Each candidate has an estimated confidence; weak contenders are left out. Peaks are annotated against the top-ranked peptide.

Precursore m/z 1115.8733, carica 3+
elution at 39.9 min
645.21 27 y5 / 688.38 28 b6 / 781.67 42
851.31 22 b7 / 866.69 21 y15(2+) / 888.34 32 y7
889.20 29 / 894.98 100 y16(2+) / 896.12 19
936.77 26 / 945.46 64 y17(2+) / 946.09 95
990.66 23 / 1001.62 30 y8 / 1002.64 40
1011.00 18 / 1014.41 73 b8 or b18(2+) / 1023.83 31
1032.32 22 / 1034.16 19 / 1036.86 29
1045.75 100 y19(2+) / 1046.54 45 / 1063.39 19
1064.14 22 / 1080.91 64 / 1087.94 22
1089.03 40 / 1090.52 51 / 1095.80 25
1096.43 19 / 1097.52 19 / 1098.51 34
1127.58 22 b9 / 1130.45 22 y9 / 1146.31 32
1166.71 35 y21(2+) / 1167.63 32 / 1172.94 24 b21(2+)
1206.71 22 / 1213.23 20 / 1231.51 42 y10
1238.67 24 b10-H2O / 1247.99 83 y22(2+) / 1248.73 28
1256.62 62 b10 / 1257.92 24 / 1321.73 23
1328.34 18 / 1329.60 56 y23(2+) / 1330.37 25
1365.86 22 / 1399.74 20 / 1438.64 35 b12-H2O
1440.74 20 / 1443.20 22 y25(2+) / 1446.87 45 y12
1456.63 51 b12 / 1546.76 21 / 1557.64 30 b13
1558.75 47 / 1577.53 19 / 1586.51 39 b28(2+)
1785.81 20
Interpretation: TTEEQVYYLESLTGGLDQSTELNELDEIR
Reliability: near certain, 99%
Molecular formula: C143H225N35O57; Calculated monoisotopic mass: 3344.5784 Da; Cleavages seen: 16 of 28; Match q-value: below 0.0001; Precursor neutral mass: 3344.598 Da; Order not shown by the fragments: T1-E4, Q5-V6, S11-L12, G15-D17, Q18-S19, N23-E24, L25-I28

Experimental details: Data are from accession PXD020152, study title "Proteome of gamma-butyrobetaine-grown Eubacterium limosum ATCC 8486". The analysed material came from Eubacterium limosum. The sample: strain: ATCC 8486; genome: CP019962.1; material: cells; treatment: gamma-butyrobetaine as growth substrate; dose: 50 mM; medium: defined anaerobic low salt medium. Digestion of the proteins employed trypsin. These spectra were measured on Orbitrap Fusion. Fragment masses are of low resolution, good to about 0.5 m/z.